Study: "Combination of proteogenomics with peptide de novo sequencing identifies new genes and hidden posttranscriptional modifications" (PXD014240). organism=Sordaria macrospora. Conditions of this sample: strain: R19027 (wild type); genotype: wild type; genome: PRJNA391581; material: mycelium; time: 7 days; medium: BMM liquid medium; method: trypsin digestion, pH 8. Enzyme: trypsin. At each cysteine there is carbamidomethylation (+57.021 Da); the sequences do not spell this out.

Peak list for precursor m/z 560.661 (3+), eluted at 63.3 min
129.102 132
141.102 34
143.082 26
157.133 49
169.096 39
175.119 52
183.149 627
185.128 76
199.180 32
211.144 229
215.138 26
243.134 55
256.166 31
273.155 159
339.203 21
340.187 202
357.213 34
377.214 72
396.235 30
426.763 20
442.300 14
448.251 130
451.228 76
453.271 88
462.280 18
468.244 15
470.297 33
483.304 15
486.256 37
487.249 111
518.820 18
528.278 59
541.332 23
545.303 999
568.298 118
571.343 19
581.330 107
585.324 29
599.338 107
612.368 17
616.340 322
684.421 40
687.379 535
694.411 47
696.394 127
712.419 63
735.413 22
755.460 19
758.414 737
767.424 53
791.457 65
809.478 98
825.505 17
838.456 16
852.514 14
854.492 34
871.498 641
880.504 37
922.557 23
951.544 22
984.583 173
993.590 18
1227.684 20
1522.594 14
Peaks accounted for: 175.119 is y1 +R; 377.214 is y3 +TT; 448.251 is y4 +A; 545.303 is y5 +P; 273.155 is y5²⁺; 616.340 is y6 +A; 687.379 is y7 +A; 758.414 is y8 +A; 871.498 is y9 +L; 984.583 is y10 +I; 735.413 is y14²⁺; 211.144 is b2 +PI; 340.187 is b3 +E; 453.271 is b4 +I; 568.298 is b5 +D; 696.394 is b6 +K; 809.478 is b7 +I; 922.557 is b8 +L; 993.590 is b9 +A; 528.278 is y5-NH3; 791.457 is b7-H2O; 396.235 is b7-H2O²⁺; 183.149 is a2; 141.102 is int AP-CO; 143.082 is int AA; 157.133 is int LA-CO; 169.096 is int AP; 185.128 is int LA; 215.138 is int IE-CO; 243.134 is int IE; 256.166 is int LAA; 357.213 is int IDK; 470.297 is int IDKI; 486.256 is int EIDK
Peptide call: PIEIDKILAAAPATTR
Confidence: 99%
Competing matches: n/a
Formula: C75H130N20O23
Monoisotopic mass: 1678.9618 Da
Bond coverage: 13 of 15
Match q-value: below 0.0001
Taxon: Sordaria macrospora
Observed mass: 1678.961 Da
Stretches of unproven order: P1-I2